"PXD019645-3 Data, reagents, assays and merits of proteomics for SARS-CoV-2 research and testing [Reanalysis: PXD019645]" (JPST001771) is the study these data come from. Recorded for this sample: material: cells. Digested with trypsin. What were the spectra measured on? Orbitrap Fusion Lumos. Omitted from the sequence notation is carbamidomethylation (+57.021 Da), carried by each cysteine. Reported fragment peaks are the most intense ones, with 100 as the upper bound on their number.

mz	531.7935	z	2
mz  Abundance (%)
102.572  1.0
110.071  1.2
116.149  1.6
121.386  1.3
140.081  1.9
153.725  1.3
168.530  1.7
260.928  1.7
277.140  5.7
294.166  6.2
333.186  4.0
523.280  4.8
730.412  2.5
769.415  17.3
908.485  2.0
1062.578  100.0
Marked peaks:
- 110.071: Imm-H
- 277.140: b(2)-17
- 294.166: b(2)
- 333.186: y(3)
- 523.280: precursor-17^2+
- 730.412: b(6)
- 769.415: y(7)
- 908.485: y(8)-17
- 1062.578: precursor
Rank 1: HRPLPETGR
Reliability: probable
Lower-ranked matches: none found
Molecular formula: C45H75N17O13; Monoisotopic mass: 1061.5730 Da; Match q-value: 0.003; Observed mass: 1061.572 Da; Residues the ladder does not order: H1-R2, P3-E6, T7-R9